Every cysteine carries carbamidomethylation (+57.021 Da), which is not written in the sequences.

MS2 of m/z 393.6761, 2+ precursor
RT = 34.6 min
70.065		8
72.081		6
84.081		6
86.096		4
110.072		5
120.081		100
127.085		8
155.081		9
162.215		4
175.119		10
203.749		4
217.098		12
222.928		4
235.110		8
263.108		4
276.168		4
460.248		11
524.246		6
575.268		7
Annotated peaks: -
Call: not identified
Precursor neutral mass: 785.338 Da

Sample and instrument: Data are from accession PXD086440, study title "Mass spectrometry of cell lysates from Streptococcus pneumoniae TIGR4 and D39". Organisms in this study: Streptococcus pneumoniae TIGR4 and Streptococcus pneumoniae D39. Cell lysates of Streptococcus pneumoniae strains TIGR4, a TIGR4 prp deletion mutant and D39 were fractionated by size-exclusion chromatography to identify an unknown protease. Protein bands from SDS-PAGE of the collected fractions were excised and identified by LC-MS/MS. Proteolysis was carried out with trypsin. For these measurements the instrument was Q Exactive HF.